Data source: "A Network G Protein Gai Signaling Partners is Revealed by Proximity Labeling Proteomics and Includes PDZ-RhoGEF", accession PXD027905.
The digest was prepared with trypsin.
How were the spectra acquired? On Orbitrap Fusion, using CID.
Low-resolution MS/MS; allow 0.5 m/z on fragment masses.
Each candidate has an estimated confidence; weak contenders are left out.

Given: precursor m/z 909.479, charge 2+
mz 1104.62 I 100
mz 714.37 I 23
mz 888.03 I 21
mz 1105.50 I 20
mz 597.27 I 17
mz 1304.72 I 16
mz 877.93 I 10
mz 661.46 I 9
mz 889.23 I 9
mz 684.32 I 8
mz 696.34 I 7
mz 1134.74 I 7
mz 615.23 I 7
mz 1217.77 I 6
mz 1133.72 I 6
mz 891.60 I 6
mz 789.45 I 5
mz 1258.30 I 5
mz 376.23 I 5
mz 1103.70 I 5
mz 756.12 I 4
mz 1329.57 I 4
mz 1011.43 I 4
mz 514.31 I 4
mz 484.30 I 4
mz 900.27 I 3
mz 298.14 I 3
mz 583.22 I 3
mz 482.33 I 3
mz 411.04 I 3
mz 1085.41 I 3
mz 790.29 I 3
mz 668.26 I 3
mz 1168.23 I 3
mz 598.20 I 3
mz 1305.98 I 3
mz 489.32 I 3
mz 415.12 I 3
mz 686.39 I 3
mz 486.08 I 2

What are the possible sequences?
#1 VEADVSLPSMQGDLK(+229.16) - high

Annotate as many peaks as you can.
376.23: y1+ | 415.12: b4+ | 489.32: y2+ | 514.31: b5+ | 583.22: b6-H2O+ | 661.46: y4+ | 686.39: a7+ | 696.34: b7-H2O+ | 714.37: b7+ | 789.45: y5+ | 790.29: y5+ M+1 | 1011.43: b10-H2O+ | 1104.62: y8+ | 1105.50: y8+ M+1 | 1217.77: y9+ | 1304.72: y10+ | 1329.57: b13+

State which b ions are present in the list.
b4, b5, b7 and b13.